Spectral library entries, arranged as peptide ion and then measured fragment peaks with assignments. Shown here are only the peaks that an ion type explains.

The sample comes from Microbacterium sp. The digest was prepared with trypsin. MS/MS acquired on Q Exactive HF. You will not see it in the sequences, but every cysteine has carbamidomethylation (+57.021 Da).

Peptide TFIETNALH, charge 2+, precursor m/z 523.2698
74.061 / 4 (a1); 84.045 / 5 (immonium E-H2O); 86.097 / 35 (immonium L/I); 102.056 / 3 (immonium E); 110.071 / 10 (immonium H); 120.081 / 17 (immonium F)
156.077 / 35 (y1); 215.138 / 5 (int IE-CO); 221.128 / 100 (a2); 233.165 / 6 (int FI-CO); 243.135 / 5 (int IE); 249.123 / 31 (b2)
261.160 / 1 (int FI); 269.160 / 9 (y2); 287.135 / 6 (int TNA); 299.172 / 1 (int NAL); 327.130 / 1 (int ETN-H2O); 340.198 / 3 (y3)
345.141 / 1 (int ETN); 416.178 / 7 (int ETNA); 454.243 / 2 (y4); 555.287 / 11 (y5); 666.321 / 4 (y6-H2O); 684.328 / 10 (y6)
797.416 / 14 (y7)
Match probability: 99%